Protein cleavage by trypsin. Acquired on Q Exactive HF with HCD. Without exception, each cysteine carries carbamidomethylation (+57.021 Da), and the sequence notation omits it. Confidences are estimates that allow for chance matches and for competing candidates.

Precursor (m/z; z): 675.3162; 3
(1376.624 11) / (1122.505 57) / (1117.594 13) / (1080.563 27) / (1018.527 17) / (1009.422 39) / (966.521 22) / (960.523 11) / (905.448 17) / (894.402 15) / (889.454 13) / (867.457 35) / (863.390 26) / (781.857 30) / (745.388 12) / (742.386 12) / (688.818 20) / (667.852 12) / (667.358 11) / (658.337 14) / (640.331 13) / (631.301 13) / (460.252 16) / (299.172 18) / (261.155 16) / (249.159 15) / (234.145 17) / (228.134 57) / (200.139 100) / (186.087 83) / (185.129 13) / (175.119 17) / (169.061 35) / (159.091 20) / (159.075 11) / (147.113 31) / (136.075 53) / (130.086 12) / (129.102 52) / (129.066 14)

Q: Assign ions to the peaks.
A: y1 (147.113), y2 (261.155), y4 (460.252), y7 (745.388), y12^2 (631.301), y13 (1376.624), y13^2 (688.818), y14^2 (781.857), y15^2 (863.390), b2 (186.087), b3 (299.172), y1-18 (129.102), y1-17 (130.086), b2-17 (169.061), immonium Y (136.075), immonium W (159.091)

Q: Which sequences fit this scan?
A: GQLYWDDGESKDAVAQNK, 99%